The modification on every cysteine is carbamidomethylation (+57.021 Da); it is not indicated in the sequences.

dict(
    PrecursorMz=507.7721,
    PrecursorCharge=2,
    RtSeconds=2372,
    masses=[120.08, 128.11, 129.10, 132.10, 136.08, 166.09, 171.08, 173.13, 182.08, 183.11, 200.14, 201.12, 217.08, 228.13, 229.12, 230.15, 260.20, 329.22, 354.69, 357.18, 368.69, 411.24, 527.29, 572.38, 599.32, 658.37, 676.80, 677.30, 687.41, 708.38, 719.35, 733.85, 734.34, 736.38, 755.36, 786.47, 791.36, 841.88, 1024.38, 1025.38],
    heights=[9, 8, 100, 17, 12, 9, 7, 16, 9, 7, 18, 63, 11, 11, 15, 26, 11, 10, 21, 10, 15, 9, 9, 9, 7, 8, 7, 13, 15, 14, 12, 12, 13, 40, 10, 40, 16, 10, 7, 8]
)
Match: DLQKNHIF
Confidence: confident
PTMs: none
Calculated mass: 1013.5294 Da
Intensity explained: 31%
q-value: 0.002
Protein match: Citron Rho-interacting kinase (CIT, O14578)
Protein's organism: Homo sapiens
Peptide ends: one end was not made by the enzyme
Order not shown by the fragments: D1-L2, K4-N5
Fragment assignments: 120.08: immonium F, 166.09: y1, 201.12: a2, 229.12: b2, 357.18: b3, 368.69: b6(2+), 599.32: b5, 658.37: y5, 708.38: a6, 719.35: b6-NH3, 736.38: b6

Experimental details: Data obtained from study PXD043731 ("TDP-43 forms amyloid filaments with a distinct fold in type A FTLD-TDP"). Origin (species): Homo sapiens. Protein digestion was performed with chymotrypsin. The peptide ions were fragmented by HCD; the mass spectrometer was Orbitrap Eclipse.